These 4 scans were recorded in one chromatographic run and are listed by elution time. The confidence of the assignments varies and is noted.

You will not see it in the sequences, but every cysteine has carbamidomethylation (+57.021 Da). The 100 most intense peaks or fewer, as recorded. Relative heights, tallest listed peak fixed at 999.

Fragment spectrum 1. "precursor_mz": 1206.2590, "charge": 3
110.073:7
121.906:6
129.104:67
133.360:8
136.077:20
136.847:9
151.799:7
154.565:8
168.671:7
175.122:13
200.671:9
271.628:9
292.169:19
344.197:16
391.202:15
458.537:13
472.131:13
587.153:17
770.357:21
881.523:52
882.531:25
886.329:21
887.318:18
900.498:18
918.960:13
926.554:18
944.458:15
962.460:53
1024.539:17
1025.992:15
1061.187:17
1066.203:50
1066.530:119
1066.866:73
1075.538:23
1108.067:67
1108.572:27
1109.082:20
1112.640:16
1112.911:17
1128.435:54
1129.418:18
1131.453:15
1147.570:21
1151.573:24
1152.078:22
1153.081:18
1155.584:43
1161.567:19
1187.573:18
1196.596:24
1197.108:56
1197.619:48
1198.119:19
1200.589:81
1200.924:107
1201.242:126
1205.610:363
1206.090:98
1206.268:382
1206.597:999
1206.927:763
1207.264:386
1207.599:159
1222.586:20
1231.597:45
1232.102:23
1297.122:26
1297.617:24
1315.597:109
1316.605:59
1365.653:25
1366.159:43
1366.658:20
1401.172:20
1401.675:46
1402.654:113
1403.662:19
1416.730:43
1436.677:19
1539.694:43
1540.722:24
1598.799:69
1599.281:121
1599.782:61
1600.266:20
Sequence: [+42.0106]-SYKPNLAAHMPAAALNAAGSVHSPSTSMATSSQYR
Est. probability: 90%
Marked peaks:
- 175.122: y1
- 1315.597: y12
- 1402.654: y13
- 1539.694: y14
- 770.357: y14²⁺
- 1147.570: y23²⁺
- 1231.597: y25²⁺
- 1297.122: y26²⁺
- 1365.653: y27²⁺
- 1401.172: y28²⁺
- 1436.677: y29²⁺
- 1598.799: y32²⁺
- 1024.539: b9
- 1155.584: b10
- 1108.067: b22²⁺
- 1151.573: b23²⁺
- 1222.586: y25-H2O²⁺
- 1200.589: p-NH3³⁺
- 110.073: H immonium
- 136.077: Y immonium
- 1108.572: b22²⁺ 13C
- 1109.082: b22²⁺ 13C2
- 1152.078: b23²⁺ 13C
- 1200.924: p-NH3³⁺ 13C
- 1232.102: y25²⁺ 13C
- 1297.617: y26²⁺ 13C
- 1316.605: y12 13C
- 1366.159: y27²⁺ 13C
- 1366.658: y27²⁺ 13C2
- 1401.675: y28²⁺ 13C
- 1403.662: y13 13C

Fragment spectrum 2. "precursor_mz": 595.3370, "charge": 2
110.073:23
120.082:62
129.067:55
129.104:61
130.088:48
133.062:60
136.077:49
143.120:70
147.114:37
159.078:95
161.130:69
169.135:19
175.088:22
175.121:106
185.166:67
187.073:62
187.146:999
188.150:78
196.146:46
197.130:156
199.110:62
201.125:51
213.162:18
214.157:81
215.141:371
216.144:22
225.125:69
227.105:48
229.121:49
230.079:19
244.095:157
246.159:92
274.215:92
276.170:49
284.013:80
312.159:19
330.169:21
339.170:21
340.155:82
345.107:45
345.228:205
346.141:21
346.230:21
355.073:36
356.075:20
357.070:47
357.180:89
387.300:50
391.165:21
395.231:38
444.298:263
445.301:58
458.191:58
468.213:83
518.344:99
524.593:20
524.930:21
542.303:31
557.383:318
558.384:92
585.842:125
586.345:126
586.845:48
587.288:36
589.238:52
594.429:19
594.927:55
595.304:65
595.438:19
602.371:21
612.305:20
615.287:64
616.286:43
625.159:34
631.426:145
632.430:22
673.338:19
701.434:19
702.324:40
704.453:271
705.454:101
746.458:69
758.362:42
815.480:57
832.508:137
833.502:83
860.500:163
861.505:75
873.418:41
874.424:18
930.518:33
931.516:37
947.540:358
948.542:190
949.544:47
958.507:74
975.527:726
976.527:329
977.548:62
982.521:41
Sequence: QIDQFLVVAR selected as M+1
Est. probability: 90%
Marked peaks:
- 175.121: y1
- 246.159: y2
- 345.228: y3
- 444.298: y4
- 557.383: y5
- 704.453: y6
- 832.508: y7
- 947.540: y8
- 357.180: b3
- 815.480: y7-NH3
- 930.518: y8-NH3
- 225.125: b2-NH3
- 339.170: b3-H2O
- 340.155: b3-NH3
- 468.213: b4-NH3
- 615.287: b5-NH3
- 214.157: a2
- 585.842: p-H2O²⁺
- 391.165: int DQF
- 120.082: F immonium
- 346.230: y3 13C
- 445.301: y4 13C
- 558.384: y5 13C
- 586.345: p-H2O²⁺ 13C
- 586.845: p-H2O²⁺ 13C2
- 616.286: b5-NH3 13C
- 705.454: y6 13C
- 931.516: y8-NH3 13C
- 948.542: y8 13C
- 949.544: y8 13C2

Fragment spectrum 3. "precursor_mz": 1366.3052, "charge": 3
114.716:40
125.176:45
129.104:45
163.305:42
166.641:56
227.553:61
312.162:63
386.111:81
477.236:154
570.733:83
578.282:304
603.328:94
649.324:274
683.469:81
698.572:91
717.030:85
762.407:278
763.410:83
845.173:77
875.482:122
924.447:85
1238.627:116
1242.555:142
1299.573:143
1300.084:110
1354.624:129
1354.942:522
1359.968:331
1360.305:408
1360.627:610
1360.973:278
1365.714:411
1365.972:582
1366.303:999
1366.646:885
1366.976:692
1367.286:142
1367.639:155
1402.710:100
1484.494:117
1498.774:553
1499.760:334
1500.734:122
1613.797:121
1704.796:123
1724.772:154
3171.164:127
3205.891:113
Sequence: SNNTSKPSHSVDAHTAEVNCLSFN[+0.9840]PYSEFILATGSADK
Est. probability: 35%
Runners-up: SN[+0.9840]NTSKPSHSVDAHTAEVNCLSFNPYSEFILATGSADK [5%]; SNNTSKPSHSVDAHTAEVN[+0.9840]CLSFNPYSEFILATGSADK [5%]; SNN[+0.9840]TSKPSHSVDAHTAEVNCLSFNPYSEFILATGSADK [5%]
The peaks do not settle the modification site.
Marked peaks (best match):
- 477.236: y5
- 578.282: y6
- 649.324: y7
- 762.407: y8
- 875.482: y9
- 1238.627: y12
- 1498.774: y14
- 1613.797: y15
- 924.447: y17²⁺
- 1242.555: b23²⁺
- 1724.772: b31²⁺
- 129.104: y1-H2O
- 1366.303: p³⁺
- 763.410: y8 13C
- 1366.646: p³⁺ 13C
- 1366.976: p³⁺ 13C2

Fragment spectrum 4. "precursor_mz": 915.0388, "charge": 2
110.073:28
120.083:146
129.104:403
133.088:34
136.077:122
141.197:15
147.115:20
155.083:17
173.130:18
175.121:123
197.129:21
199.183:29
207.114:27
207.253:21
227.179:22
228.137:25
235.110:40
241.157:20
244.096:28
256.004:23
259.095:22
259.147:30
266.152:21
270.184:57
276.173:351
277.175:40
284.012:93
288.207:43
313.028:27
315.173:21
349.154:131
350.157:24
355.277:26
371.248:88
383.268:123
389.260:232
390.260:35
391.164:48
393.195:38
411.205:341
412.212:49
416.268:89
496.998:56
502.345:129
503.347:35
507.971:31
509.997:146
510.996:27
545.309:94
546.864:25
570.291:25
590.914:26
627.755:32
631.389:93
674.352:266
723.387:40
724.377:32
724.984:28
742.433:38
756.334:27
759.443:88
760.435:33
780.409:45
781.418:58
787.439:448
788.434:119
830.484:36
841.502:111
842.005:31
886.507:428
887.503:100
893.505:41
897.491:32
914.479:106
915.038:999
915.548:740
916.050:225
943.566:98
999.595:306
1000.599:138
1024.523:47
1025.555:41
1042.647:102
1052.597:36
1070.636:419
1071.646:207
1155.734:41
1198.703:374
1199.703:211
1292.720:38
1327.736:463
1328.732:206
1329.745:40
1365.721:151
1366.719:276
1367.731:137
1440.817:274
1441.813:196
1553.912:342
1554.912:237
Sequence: FKLLEQALVIEEQLR
Est. probability: 99%
Marked peaks:
- 175.121: y1
- 288.207: y2
- 416.268: y3
- 545.309: y4
- 674.352: y5
- 787.439: y6
- 886.507: y7
- 999.595: y8
- 1070.636: y9
- 1198.703: y10
- 1327.736: y11
- 1440.817: y12
- 1553.912: y13
- 841.502: y14²⁺
- 276.173: b2
- 389.260: b3
- 502.345: b4
- 631.389: b5
- 759.443: b6
- 830.484: b7
- 943.566: b8
- 1042.647: b9
- 1155.734: b10
- 259.147: b2-NH3
- 371.248: b3-H2O
- 742.433: b6-NH3
- 915.038: p²⁺
- 199.183: int LL-CO
- 227.179: int LL
- 259.095: int EE
- 355.277: int KLL
- 120.083: F immonium
- 277.175: b2 13C
- 390.260: b3 13C
- 503.347: b4 13C
- 842.005: y14²⁺ 13C
- 887.503: y7 13C
- 1000.599: y8 13C
- 1071.646: y9 13C
- 1199.703: y10 13C
- 1328.732: y11 13C
- 1329.745: y11 13C2
- 1441.813: y12 13C
- 1554.912: y13 13C

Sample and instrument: Organism: Homo sapiens. The peptides come from proteins digested with trypsin. Tandem mass spectra were obtained by HCD.